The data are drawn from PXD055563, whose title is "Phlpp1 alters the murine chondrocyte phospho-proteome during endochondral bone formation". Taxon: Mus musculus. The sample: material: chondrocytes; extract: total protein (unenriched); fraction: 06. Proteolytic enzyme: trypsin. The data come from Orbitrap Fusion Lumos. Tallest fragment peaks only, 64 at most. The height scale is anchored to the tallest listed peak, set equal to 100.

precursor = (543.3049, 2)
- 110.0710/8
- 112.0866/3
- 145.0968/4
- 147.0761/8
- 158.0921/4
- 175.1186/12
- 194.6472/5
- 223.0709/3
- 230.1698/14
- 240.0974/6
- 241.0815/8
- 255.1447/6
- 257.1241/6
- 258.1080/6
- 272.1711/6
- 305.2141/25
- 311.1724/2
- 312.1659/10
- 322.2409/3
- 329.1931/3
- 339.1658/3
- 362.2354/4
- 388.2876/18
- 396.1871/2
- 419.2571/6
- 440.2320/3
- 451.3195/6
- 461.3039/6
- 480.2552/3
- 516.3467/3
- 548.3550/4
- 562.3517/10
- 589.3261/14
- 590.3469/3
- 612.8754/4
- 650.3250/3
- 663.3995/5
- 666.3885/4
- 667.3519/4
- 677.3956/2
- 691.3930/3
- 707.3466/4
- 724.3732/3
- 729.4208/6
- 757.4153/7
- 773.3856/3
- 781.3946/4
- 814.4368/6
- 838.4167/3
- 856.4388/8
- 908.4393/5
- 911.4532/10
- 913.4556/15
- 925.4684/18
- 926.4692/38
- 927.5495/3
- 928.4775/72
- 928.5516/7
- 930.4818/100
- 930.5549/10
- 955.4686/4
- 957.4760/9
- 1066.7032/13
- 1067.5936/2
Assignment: [+304.2071]-GGP[+15.9949]GPAGPR, probability 75%
Precursor neutral mass: 1084.595 Da
Peak labels: 112.0866: immonium R-NH3 | 158.0921: y1-NH3 | 175.1186: y1 | 255.1447: y2-NH3 | 272.1711: y2 | 305.2141: cleaved tag | 312.1659: y3-NH3 | 329.1931: y3 | 362.2354: b1 | 419.2571: b2 | 480.2552: y5-NH3 | 589.3261: b4 | 650.3250: y7-NH3 | 667.3519: y7 | 707.3466: y8-NH3 | 724.3732: y8 | 729.4208: a6 | 757.4153: b6 | 814.4368: b7